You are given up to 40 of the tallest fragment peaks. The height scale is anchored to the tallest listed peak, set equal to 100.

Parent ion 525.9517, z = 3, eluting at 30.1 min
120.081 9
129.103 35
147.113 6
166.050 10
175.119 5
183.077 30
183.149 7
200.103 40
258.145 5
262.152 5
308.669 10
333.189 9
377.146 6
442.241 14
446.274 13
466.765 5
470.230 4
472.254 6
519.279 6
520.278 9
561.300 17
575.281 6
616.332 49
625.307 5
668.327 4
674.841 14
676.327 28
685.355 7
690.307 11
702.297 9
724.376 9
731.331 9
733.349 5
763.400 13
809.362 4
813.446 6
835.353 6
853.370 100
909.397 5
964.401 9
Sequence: KVVENDKFPSGVEK (confident)
Modified residues: none; Calculated monoisotopic mass: 1574.8304 Da; Mass error: +1.8 ppm; Intensity explained: 35%; Cleavages seen: 8 of 13; Organism: Homo sapiens; Observed mass: 1574.833 Da; Order taken from the database: E4-D6, S10-E13
Peaks accounted for:
120.081 9 imm. F
129.103 35 y1-H2O
147.113 6 y1
166.050 10 ?
175.119 5 ?
183.077 30 ?
183.149 7 ?
200.103 40 ?
258.145 5 y2-H2O
262.152 5 ?
308.669 10 y6(2+)
333.189 9 ?
377.146 6 ?
442.241 14 ?
446.274 13 ?
466.765 5 ?
470.230 4 ?
472.254 6 b8-NH3(2+)
519.279 6 y5
520.278 9 p-NH3(3+)
561.300 17 ?
575.281 6 ?
616.332 49 y6
625.307 5 y11(2+)
668.327 4 b6-NH3
674.841 14 y12(2+)
676.327 28 ?
685.355 7 b6
690.307 11 ?
702.297 9 ?
724.376 9 y13(2+)
731.331 9 ?
733.349 5 ?
763.400 13 y7
809.362 4 ?
813.446 6 b7
835.353 6 ?
853.370 100 ?
909.397 5 ?
964.401 9 ?

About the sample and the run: Species: Homo sapiens. Peptides were generated by digestion with trypsin. Fragmentation mode: HCD.